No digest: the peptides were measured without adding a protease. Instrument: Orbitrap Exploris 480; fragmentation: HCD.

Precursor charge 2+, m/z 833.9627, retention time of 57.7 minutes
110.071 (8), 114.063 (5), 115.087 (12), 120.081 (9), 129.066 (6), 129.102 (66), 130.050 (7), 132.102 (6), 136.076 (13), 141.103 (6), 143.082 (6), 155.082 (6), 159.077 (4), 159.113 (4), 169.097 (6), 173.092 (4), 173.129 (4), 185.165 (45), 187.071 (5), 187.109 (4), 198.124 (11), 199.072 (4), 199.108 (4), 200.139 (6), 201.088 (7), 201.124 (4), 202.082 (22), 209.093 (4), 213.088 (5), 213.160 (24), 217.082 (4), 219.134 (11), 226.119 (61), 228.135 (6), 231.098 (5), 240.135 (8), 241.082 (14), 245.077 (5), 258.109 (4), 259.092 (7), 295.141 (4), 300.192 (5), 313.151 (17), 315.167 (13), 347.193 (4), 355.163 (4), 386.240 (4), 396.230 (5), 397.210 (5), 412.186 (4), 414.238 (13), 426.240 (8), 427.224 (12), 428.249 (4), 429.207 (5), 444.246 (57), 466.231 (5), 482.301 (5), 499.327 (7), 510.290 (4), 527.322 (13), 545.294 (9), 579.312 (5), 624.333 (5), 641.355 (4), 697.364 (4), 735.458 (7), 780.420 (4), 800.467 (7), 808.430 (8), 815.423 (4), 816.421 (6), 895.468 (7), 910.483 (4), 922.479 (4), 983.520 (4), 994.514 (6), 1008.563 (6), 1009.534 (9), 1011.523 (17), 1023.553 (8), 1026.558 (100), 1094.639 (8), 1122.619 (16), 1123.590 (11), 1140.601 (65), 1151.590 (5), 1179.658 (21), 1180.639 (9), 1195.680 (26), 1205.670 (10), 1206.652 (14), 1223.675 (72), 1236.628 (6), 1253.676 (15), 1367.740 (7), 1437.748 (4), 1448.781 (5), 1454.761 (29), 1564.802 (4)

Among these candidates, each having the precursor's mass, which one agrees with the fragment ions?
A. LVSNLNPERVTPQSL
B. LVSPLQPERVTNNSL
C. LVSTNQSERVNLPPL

LVSNLNPERVTPQSL (A). Match counts for b and y ions: 19 for A, 7 for B and 5 for C.

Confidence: near certain, 99%
Peak annotations:
y1	132.102
int VS-CO	159.113
int VS-H2O	169.097
a2	185.165
int VS	187.109
int PQ-CO	198.124
int TP	199.108
int NL-CO	200.139
y2-H2O	201.124
int SN	202.082
b2	213.160
y2	219.134
int PQ	226.119
int NL	228.135
int PQS-H2O	295.141
b3	300.192
int PQS	313.151
int SNL	315.167
y3	347.193
a4	386.240
b4-NH3	397.210
b4	414.238
y4-NH3	427.224
int SNLN	429.207
y4	444.246
a5	499.327
b5-NH3	510.290
b5	527.322
y5	545.294
b6-NH3	624.333
y7	800.467
y9-NH3	1009.534
b9	1023.553
y9	1026.558
a10	1094.639
b10	1122.619
y10	1140.601
a11	1195.680
b11-H2O	1205.670
b11-NH3	1206.652
b11	1223.675
y11	1253.676
y12	1367.740
b13	1448.781
y13	1454.761